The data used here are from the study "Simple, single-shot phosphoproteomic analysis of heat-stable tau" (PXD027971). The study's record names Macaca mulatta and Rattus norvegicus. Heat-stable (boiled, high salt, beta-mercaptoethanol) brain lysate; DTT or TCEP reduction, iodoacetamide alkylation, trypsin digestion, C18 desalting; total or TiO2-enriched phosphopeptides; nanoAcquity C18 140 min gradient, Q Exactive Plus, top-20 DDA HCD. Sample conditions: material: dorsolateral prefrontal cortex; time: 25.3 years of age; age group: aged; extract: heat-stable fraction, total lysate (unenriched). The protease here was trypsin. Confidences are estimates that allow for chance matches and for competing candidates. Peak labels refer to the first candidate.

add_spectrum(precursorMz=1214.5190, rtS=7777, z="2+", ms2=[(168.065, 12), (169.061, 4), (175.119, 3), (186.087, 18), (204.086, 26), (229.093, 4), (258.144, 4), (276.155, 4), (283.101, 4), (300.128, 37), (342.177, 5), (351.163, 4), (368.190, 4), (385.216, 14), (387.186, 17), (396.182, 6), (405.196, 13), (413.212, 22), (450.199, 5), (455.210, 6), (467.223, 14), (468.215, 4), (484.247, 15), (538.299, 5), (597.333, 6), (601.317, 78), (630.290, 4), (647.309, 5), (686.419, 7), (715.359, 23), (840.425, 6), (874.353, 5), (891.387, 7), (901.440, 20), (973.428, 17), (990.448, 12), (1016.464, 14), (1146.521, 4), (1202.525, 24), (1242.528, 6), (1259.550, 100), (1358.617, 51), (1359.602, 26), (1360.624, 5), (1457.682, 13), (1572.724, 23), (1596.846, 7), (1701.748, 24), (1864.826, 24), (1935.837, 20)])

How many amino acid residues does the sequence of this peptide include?
Number of residues: 21.

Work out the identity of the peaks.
[(169.061, "b2-NH3"), (186.087, "b2"), (229.093, "internal NN"), (258.144, "y2-H2O"), (276.155, "y2"), (283.101, "b3-NH3"), (300.128, "b3"), (342.177, "internal NNI"), (385.216, "a4"), (387.186, "y3-H2O"), (396.182, "b4-NH3"), (405.196, "y3"), (413.212, "b4"), (455.210, "internal PVEE"), (467.223, "b5-NH3"), (484.247, "b5"), (601.317, "y5"), (715.359, "y6"), (901.440, "y7"), (1016.464, "y8"), (1202.525, "y10"), (1242.528, "y11-NH3"), (1259.550, "y11"), (1358.617, "y12"), (1457.682, "y13"), (1572.724, "y14"), (1701.748, "y15")]

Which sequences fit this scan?
  ANNIAY(ph)EDVVGGEDWNPVEEK (prob. 0.99)

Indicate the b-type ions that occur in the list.
b2, b3, b4 and b5.